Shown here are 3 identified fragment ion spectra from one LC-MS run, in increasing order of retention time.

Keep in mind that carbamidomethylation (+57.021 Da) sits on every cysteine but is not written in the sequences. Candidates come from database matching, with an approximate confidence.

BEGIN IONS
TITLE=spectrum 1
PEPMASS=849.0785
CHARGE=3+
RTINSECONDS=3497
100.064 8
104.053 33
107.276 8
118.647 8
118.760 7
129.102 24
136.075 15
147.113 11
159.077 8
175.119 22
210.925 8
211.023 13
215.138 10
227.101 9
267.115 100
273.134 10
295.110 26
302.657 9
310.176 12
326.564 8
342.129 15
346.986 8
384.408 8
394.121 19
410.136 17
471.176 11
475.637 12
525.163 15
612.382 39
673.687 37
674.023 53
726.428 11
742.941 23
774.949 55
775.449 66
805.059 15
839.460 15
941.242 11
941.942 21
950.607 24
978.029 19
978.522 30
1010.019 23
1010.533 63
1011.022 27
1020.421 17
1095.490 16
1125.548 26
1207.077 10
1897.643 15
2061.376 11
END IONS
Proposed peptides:
  MYDDPEDEPPM(ox)KEPLKPVAAVR picked at isotope +2 [highly likely, 85%]
Peak labels:
mz,ion
104.05,imm. M
136.08,imm. Y
175.12,y1+
267.12,a2+
295.11,b2+
342.13,DPE internal
394.12,YDD internal
410.14,b3+
525.16,b4+
612.38,y6+
726.43,y13++
774.95,y14++
775.45,y14++ iso1
839.46,y15++
950.61,y9+
978.03,y18-CH4SO++
978.52,y18-CH4SO++ iso1
1010.02,y18++

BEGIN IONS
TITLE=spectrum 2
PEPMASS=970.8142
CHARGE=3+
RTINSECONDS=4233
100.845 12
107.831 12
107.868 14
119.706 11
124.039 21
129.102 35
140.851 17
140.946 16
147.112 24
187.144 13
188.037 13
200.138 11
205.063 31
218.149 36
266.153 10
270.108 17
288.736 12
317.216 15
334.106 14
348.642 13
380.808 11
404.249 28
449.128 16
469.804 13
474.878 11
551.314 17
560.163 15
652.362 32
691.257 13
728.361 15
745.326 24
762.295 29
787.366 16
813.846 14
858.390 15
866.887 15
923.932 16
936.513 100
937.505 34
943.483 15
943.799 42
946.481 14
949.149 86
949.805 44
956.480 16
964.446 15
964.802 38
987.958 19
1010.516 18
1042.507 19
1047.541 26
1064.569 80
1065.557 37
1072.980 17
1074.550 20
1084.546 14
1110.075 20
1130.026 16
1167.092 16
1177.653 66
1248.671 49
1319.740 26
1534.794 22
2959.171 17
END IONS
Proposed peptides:
  GM(ox)EDELAKENNKNTAALQGNITFSVAK picked at isotope +1 [almost certain, 99%]
Peak labels:
mz,ion
129.10,y1-H2O+
147.11,y1+
200.14,y2-H2O+
205.06,b2+
218.15,y2+
270.11,b3-CH4SO+
317.22,y3+
334.11,b3+
404.25,y4+
449.13,b4+
551.31,y5+
560.16,b5-H2O+
652.36,y6+
691.26,b6+
745.33,b13++
762.30,b7+
858.39,b16-NH3++
866.89,b16++
936.51,y9+
949.15,p-CH4SO+++
964.80,p-NH3+++
1010.52,y19++
1047.54,y10-NH3+
1064.57,y10+
1065.56,y20-H2O++
1072.98,b20++
1074.55,y20++
1110.08,y21++
1177.65,y11+
1248.67,y12+
1319.74,y13+
1534.79,y15+

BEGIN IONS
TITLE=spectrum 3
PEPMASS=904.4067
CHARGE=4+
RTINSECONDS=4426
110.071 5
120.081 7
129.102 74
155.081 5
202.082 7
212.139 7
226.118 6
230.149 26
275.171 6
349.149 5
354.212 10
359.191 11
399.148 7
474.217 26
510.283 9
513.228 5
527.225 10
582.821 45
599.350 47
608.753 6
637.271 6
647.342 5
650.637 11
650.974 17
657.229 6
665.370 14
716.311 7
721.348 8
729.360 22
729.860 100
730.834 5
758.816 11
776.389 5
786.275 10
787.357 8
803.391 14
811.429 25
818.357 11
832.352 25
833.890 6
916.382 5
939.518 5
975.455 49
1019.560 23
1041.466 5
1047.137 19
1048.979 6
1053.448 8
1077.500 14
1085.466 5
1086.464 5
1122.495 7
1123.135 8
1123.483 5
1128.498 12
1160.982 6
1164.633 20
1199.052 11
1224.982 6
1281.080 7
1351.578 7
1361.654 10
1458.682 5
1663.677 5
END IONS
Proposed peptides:
  TKEDPTDEHYGWGFPADDEEEPGAKPDPLNGAK picked at isotope +2 [almost certain, 99%]
Peak labels:
mz,ion
110.07,imm. H
120.08,imm. F
129.10,y1-H2O+
155.08,PG internal
212.14,b2-H2O+
226.12,PGA internal
230.15,b2+
275.17,y3+
354.21,PGAK internal
359.19,b3+
399.15,PADD internal
474.22,b4+
527.23,b9++
582.82,y12++
599.35,y6+
608.75,b10++
637.27,b11++
647.34,y13++
650.64,y19+++
650.97,y19+++ iso1
657.23,PADDEE internal
758.82,b13++
776.39,y15++
787.36,b7+
811.43,y8+
832.35,b14++
833.89,y16++
916.38,b8+
939.52,y9+
975.46,y19++
1047.14,y29+++
1048.98,y20++
1053.45,b9+
1077.50,y21++
1085.47,y30+++
1128.50,y31+++
1164.63,y12+
1199.05,y23++
1224.98,b21++
1663.68,b14+

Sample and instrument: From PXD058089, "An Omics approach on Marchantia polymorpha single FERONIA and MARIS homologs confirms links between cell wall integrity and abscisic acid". The sample analysed here came from Marchantia polymorpha. Sample conditions: run type: fraction series; material: thallus with rhizoids; pooled conditions: Tak-1, Tak-2, Mpfer-1, Mpmri-1; extract: strong cation exchange fractionation; fraction: SCX fraction 7. Enzyme used for proteolysis: trypsin. The instrument was Q Exactive Plus, and the fragmentation method was HCD.